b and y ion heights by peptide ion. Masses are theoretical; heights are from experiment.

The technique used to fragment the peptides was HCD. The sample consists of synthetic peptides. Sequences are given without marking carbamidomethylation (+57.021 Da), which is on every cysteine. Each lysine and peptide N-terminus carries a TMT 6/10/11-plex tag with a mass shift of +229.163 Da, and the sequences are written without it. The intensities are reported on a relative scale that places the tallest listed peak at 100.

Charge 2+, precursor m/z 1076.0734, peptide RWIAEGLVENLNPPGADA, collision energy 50
205.082;58 (y2) | 276.119;6 (y3) | 333.140;14 (y4) | 386.271;75 (b1) | 430.193;100 (y5) |
527.246;50 (y6) | 572.351;14 (b2) | 685.435;11 (b3) | 756.472;11 (b4) | 885.514;33 (b5) |
942.536;61 (b6) | 1055.620;19 (b7)

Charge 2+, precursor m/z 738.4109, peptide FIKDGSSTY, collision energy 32
182.081;2 (y1) | 283.129;4 (y2) | 377.239;18 (b1) | 481.807;100 (b4^2) | 490.323;11 (b2) |
510.318;6 (b5^2) | 553.834;16 (b6^2) | 597.350;24 (b7^2) | 647.874;24 (b8^2) | 847.581;2 (b3) |
962.608;3 (b4) | 986.499;15 (y7) | 1019.629;1 (b5) | 1099.583;15 (y8) | 1106.661;2 (b6) |
1193.693;2 (b7)

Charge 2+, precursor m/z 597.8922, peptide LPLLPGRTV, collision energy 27
219.134;2 (y2) | 343.254;100 (b1) | 426.769;2 (y8^2) | 488.829;19 (b7^2) | 529.309;7 (y5) |
539.353;6 (b8^2) | 553.391;2 (b3) | 642.393;1 (y6) | 666.475;8 (b4) | 852.530;33 (y8)

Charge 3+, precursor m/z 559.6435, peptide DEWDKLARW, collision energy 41
205.097;7 (y1) | 345.197;37 (b1) | 361.198;5 (y2) | 432.235;10 (y3) | 451.792;30 (y5^2) |
474.240;43 (b2) | 509.306;15 (y6^2) | 545.319;8 (y4) | 566.806;77 (b5^2) | 602.345;13 (y7^2) |
623.348;34 (b6^2) | 658.866;41 (b7^2) | 660.319;17 (b3) | 666.867;47 (y8^2) | 775.346;100 (b4) |
1017.604;5 (y6)

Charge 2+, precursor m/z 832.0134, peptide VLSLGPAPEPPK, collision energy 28
329.239;27 (b1) | 376.276;28 (y1) | 442.323;22 (b2) | 473.328;14 (y2) | 529.355;34 (b3) |
570.381;100 (y3) | 642.439;25 (b4) | 699.460;33 (b5) | 796.477;29 (y5) | 867.550;27 (b7) |
964.567;15 (y7) | 1021.588;21 (y8) | 1093.646;28 (b9) | 1134.672;5 (y9) | 1221.704;7 (y10) |
1334.788;6 (y11)

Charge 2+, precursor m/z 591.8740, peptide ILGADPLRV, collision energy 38
274.187;2 (y2) | 343.254;23 (b1) | 387.271;1 (y3) | 456.338;10 (b2) | 484.324;100 (y4) |
513.360;5 (b3) | 533.335;3 (b8^2) | 584.397;6 (b4) | 699.424;81 (b5) | 727.410;4 (y7) |
796.477;1 (b6) | 840.494;6 (y8) | 909.561;2 (b7)

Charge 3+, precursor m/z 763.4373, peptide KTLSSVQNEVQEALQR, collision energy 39
175.119;37 (y1) | 294.218;7 (b1^2) | 303.178;11 (y2) | 344.742;22 (b2^2) | 401.284;31 (b3^2) |
416.262;9 (y3) | 444.800;50 (b4^2) | 487.299;35 (y4) | 488.316;100 (b5^2) | 537.850;37 (b6^2) |
587.428;8 (b1) | 601.879;52 (b7^2) | 616.341;17 (y5) | 658.901;30 (b8^2) | 688.476;4 (b2) |
723.422;37 (b9^2) | 744.400;26 (y6) | 772.956;9 (b10^2) | 801.560;4 (b3) | 836.985;3 (b11^2) |
843.468;22 (y7) | 888.592;5 (b4) | 901.507;3 (b12^2) | 972.511;9 (y8) | 975.624;8 (b5) |
1074.692;4 (b6) | 1086.554;15 (y9) | 1202.751;1 (b7) | 1214.612;7 (y10) | 1313.681;1 (y11) |
1400.713;1 (y12)

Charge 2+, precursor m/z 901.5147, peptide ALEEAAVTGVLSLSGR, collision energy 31
175.119;15 (y1) | 232.140;6 (y2) | 301.207;90 (b1) | 319.172;15 (y3) | 414.291;64 (b2) |
432.257;10 (y4) | 519.289;22 (y5) | 543.334;86 (b3) | 632.373;23 (y6) | 672.377;88 (b4) |
731.441;4 (y7) | 743.414;65 (b5) | 788.462;38 (y8) | 814.451;83 (b6) | 889.510;93 (y9) |
913.519;100 (b7) | 988.579;51 (y10) | 1014.567;30 (b8) | 1059.616;67 (y11) | 1071.588;21 (b9) |
1130.653;87 (y12) | 1170.657;34 (b10) | 1259.695;79 (y13) | 1283.741;23 (b11) | 1370.773;15 (b12) |
1388.738;69 (y14) | 1483.857;3 (b13) | 1501.822;73 (y15) | 1627.910;8 (b15)

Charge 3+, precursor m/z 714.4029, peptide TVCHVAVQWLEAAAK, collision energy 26
364.192;16 (b4^2) | 376.276;30 (y1) | 413.726;22 (b5^2) | 447.313;49 (y2) | 449.244;42 (b6^2) |
498.779;40 (b7^2) | 509.300;2 (y7^2) | 518.350;51 (y3) | 562.808;100 (b8^2) | 573.329;4 (y8^2) |
589.387;52 (y4) | 655.847;78 (b9^2) | 712.390;67 (b10^2) | 718.430;71 (y5) | 727.376;8 (b4) |
776.911;77 (b11^2) | 812.429;62 (b12^2) | 826.444;9 (b5) | 831.514;39 (y6) | 847.948;35 (b13^2) |
883.466;7 (b14^2) | 897.481;7 (b6) | 996.550;15 (b7) | 1017.593;30 (y7) | 1124.608;8 (b8) |
1145.652;14 (y8) | 1244.720;4 (y9) | 1315.757;4 (y10)

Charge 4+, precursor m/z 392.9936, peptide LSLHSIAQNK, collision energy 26
245.663;2 (y2^2) | 340.718;13 (b4^2) | 343.254;1 (b1) | 376.276;68 (y1) | 384.234;77 (b5^2) |
430.286;1 (b2) | 440.776;65 (b6^2) | 476.295;100 (b7^2) | 490.319;53 (y2) | 540.324;21 (b8^2) |
543.370;2 (b3) | 618.377;1 (y3) | 680.429;6 (b4) | 767.461;6 (b5) | 951.582;2 (b7)

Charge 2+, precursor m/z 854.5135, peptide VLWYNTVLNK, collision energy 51
329.239;100 (b1) | 376.276;11 (y1) | 442.323;51 (b2) | 490.319;9 (y2) | 603.403;5 (y3) |
628.402;13 (b3) | 702.471;1 (y4) | 791.465;4 (b4) | 905.508;3 (b5)

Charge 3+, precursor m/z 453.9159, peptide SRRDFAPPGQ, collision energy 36
147.076;42 (y1) | 204.098;7 (y2) | 301.151;22 (y3) | 315.206;13 (b3^2) | 372.719;36 (b4^2) |
398.203;29 (y4) | 446.254;55 (b5^2) | 481.772;100 (b6^2) | 530.298;42 (b7^2) | 578.825;33 (b8^2) |
607.336;60 (b9^2) | 891.500;4 (b5)